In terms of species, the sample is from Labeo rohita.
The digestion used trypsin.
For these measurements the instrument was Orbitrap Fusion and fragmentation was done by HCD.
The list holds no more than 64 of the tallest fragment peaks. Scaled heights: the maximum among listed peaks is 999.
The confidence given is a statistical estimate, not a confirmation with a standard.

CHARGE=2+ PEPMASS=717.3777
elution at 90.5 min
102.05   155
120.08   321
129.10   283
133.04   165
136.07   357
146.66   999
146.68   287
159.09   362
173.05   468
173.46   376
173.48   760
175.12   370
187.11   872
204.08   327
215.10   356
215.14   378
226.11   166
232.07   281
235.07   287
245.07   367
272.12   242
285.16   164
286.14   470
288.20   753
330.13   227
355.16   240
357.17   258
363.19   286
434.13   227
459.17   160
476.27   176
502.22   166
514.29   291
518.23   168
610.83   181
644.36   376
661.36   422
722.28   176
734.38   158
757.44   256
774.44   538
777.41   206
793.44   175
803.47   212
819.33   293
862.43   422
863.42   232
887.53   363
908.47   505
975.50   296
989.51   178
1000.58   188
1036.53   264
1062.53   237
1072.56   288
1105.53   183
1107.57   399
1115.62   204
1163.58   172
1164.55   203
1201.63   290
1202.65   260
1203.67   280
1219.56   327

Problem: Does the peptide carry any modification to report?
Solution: Yes, report carbamidomethylation on C1.

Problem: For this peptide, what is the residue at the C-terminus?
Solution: The residue is arginine (R).

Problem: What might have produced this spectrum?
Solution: C(cam)ASDLLIFPELR
Confidence: 99%
Close rivals: nothing close

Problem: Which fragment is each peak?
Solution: y1 175.12, y2 288.20, y4 514.29, y5 661.36, y6 774.44, y7 887.53, y9 1115.62, y10 1202.65, b2 232.07, b4 434.13, a1 133.04, a2 204.08, immonium E 102.05, immonium F 120.08
Likely co-fragmented peptide: DVDEIEAWISEK/2 at m/z 717.34, with b2 215.10, b3 330.13, y3 363.19, b4 459.17, y4 476.27, y7 862.43, y8 975.50